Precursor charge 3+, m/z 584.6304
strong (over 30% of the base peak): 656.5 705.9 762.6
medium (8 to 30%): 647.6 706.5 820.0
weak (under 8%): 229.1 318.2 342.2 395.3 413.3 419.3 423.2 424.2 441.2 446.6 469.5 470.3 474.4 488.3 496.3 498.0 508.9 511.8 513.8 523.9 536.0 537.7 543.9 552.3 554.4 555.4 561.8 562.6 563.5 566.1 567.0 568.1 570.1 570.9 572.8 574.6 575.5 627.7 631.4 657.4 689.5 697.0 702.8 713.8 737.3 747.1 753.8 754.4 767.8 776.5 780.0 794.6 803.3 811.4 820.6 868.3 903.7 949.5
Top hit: IDLVGEVHAQDQYHK (0.99)
Monoisotopic mass: 1750.8638 Da
Matched intensity: 67%
Cleavages seen: 6 of 14
Source protein: protein-synthesizing GTPase (Tb11.01.4830, Q382L1)
Location: 199-213
Protein's organism: Trypanosoma brucei
Measured neutral mass: 1750.869 Da
What each peak is:
m/z 656.5: y11++
m/z 762.6: y13++
m/z 705.9: y12++
m/z 820.0: y14++
m/z 647.6: y11-H2O++ or y11-NH3++
m/z 563.5: y9++
m/z 627.7: y10++
m/z 697.0: y12-H2O++
m/z 441.2: b4+
m/z 229.1: b2+
m/z 342.2: b3+

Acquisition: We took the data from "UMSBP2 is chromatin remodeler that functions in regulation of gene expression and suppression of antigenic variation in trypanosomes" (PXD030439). Taxon: Trypanosoma brucei. Cell lysate passed over TbUMSBP2 affinity column; high-salt eluates separated by SDS-PAGE, bands excised and trypsin-digested; peptides analysed by LC-MS/MS on LTQ Orbitrap. Conditions of this sample: material: cell lysate; treatment: affinity pull-down with TbUMSBP2 bait; extract: high-salt eluate, SDS-PAGE gel band, tryptic digest. The protease here was trypsin. Which instrument and fragmentation? LTQ Orbitrap and CID. Fragment masses are of low resolution, good to about 0.5 m/z.